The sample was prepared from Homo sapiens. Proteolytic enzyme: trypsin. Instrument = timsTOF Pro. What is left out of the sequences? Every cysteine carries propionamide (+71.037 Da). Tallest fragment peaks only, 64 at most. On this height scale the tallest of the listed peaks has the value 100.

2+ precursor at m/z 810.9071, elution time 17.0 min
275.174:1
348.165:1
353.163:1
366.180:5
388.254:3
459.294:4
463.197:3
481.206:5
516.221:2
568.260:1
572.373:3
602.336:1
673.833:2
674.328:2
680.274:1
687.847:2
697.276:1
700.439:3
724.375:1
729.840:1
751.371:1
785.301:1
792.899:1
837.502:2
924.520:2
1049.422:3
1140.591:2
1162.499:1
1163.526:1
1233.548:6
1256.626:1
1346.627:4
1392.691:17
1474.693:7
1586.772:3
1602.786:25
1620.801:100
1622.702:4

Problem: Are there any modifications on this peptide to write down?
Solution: No, there is none to report.

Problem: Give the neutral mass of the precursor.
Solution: Using (m/z − 1.00728) × 2, the mass is 1619.800 Da.

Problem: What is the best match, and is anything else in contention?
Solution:
1. EVHDSESHQLALQK, very strong

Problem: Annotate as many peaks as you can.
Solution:
275.174  y2
348.165  b3-H2O
366.180  b3
388.254  y3
459.294  y4
463.197  b4-H2O
481.206  b4
516.221  b9-H2O^2
572.373  y5
673.833  b12^2
674.328  b12^2+i
687.847  y12-H2O^2
697.276  b6
700.439  y6
837.502  y7
924.520  y8
1049.422  b9
1140.591  y10
1162.499  b10
1233.548  b11
1346.627  b12
1392.691  y12
1474.693  b13
1620.801  p

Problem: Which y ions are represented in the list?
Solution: y2, y3, y4, y5, y6, y7, y8, y10 and y12.

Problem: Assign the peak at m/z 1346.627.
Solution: m/z 1346.627 is identified as b12, representing the first 12 residues (EVHDSESHQLAL), charge 1+.

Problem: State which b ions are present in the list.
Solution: b3, b4, b6, b9, b10, b11, b12 and b13.